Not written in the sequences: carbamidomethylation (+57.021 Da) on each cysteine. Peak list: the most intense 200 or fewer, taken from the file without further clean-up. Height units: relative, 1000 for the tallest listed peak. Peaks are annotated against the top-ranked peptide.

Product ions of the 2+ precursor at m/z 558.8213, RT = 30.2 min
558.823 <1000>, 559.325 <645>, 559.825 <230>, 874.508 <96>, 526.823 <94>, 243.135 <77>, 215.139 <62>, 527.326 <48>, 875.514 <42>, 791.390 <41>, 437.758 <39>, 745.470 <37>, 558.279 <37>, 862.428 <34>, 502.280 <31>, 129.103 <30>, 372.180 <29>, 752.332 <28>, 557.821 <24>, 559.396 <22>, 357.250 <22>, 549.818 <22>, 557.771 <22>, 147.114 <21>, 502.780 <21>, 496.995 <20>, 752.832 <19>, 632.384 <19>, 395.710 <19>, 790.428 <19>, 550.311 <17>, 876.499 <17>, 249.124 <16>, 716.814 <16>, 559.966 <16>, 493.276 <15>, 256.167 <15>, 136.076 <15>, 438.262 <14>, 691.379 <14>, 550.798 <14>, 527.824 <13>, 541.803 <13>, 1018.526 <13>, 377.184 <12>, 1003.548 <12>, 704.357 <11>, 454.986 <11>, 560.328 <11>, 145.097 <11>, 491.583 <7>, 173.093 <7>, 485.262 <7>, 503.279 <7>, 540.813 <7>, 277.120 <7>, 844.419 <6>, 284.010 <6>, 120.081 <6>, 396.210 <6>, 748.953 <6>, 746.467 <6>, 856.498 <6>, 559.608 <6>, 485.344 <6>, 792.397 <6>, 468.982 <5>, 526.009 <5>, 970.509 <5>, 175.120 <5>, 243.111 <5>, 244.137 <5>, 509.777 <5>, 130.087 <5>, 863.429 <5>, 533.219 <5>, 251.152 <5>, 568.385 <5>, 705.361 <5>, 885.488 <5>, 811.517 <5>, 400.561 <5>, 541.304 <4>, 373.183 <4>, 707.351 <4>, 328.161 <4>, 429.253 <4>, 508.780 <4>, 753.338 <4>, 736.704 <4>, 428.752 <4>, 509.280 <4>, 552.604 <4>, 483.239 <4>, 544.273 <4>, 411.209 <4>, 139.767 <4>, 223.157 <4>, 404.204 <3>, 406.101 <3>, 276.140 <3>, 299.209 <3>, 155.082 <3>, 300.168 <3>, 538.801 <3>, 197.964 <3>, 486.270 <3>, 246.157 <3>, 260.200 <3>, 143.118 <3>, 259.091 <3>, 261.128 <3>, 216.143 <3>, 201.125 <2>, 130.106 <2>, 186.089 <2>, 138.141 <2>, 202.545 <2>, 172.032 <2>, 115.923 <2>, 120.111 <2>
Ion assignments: 147.114 (y1+ +K), 260.200 (y2+ +L), 357.250 (y3+ +P), 485.344 (y4+ +K), 632.384 (y5+ +M[Oxidation]), 745.470 (y6+ +L), 874.508 (y7+ +E), 437.758 (y7++), 1003.548 (y8+ +E), 502.280 (y8++), 243.135 (b2+ +LE), 372.180 (b3+ +E), 485.262 (b4+ +L), 970.509 (b8+), 129.103 (y1-H2O+), 130.087 (y1-NH3+), 568.385 (y5-CH4SO+), 856.498 (y7-H2O+), 428.752 (y7-H2O++), 429.253 (y7-NH3++), 493.276 (y8-H2O++), 215.139 (a2+), 526.823 (p-CH4SO++), 549.818 (p-H2O++), 550.311 (p-NH3++), 558.823 (p++), 259.091 (int(EE)), 261.128 (int(LM[Oxidation])), 276.140 (int(M[Oxidation]K)), 130.106 (y1-H2O+ 13C), 216.143 (a2+ 13C), 244.137 (b2+ 13C), 373.183 (b3+ 13C), 438.262 (y7++ 13C), 486.270 (b4+ 13C), 502.780 (y8++ 13C), 503.279 (y8++ 13C2), 527.326 (p-CH4SO++ 13C), 527.824 (p-CH4SO++ 13C2), 559.325 (p++ 13C), 559.825 (p++ 13C2), 560.328 (p++ 13C3), 746.467 (y6+ 13C), 875.514 (y7+ 13C)
Suggested sequence: LEELM[Oxidation]KPLK (prob. 99%)
Mods: oxidation on M5 | Monoisotopic mass: 1115.6260 Da | Error: +1.8 ppm | Explained intensity: 80% | Bonds covered: 8 of 8 | Protein: Splicing factor, suppressor of white-apricot homolog (SFSWAP, Q12872) | Location: 310-318 | Protein's organism: Homo sapiens

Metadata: The biological material was derived from Homo sapiens. Digestion enzyme: trypsin. Ion dissociation was performed by HCD.